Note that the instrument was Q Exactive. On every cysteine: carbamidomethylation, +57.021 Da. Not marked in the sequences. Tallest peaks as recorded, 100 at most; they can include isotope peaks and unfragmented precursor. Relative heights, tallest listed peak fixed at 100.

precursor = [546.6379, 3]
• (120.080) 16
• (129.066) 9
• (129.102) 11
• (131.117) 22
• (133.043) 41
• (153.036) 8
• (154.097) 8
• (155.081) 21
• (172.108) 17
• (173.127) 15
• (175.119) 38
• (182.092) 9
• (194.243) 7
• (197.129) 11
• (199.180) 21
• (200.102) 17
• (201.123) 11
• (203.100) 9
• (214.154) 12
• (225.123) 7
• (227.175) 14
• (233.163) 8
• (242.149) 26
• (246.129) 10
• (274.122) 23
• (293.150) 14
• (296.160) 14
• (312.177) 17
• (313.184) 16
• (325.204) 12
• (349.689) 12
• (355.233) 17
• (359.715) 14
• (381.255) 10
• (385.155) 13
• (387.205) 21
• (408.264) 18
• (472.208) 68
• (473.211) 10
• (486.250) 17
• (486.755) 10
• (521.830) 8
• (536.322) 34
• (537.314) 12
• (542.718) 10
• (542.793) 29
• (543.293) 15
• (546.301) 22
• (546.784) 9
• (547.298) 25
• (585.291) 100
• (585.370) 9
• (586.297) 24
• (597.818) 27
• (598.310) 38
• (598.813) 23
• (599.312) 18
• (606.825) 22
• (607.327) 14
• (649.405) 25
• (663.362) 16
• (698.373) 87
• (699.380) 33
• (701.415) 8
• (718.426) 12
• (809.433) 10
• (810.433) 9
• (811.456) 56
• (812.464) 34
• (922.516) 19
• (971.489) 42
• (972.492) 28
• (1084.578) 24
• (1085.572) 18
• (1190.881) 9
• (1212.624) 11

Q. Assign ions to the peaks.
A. 175.12 = y1 +R; 312.18 = y2 +H; 472.21 = y3 +C; 585.29 = y4 +L; 293.15 = y4++; 698.37 = y5 +L; 349.69 = y5++; 811.46 = y6 +L; 971.49 = y7 +C; 486.25 = y7++; 1084.58 = y8 +L; 542.79 = y8++; 1212.62 = y9 +Q; 606.83 = y9++; 663.36 = y10++ +L; 200.10 = b2 +QA; 598.31 = y9-NH3++; 182.09 = b2-H2O; 296.16 = b3-NH3; 408.26 = b4-H2O; 536.32 = b5-H2O; 649.41 = b6-H2O; 809.43 = b7-H2O; 922.52 = b8-H2O; 172.11 = a2; 199.18 = internal-LL-CO; 214.15 = internal-LQ-CO; 227.18 = internal-LL; 242.15 = internal-LQ; 246.13 = internal-LC-CO; 274.12 = internal-LC; 355.23 = internal-LLQ; 387.21 = internal-LCL; 133.04 = Imm-C(cam); 473.21 = y3 M+1; 486.76 = y7++ M+1; 543.29 = y8++ M+1; 586.30 = y4 M+1; 598.81 = y9-NH3++ M+1; 599.31 = y9-NH3++ M+2; 607.33 = y9++ M+1; 699.38 = y5 M+1; 810.43 = b7-H2O M+1; 812.46 = y6 M+1; 972.49 = y7 M+1; 1085.57 = y8 M+1

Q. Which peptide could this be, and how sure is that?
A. QALLQLCLLLCHR - 99%

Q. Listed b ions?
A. b2.

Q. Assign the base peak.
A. The annotation at m/z 585.291 is y4, which stands for the last 4 residues (LCHR), charge 1+.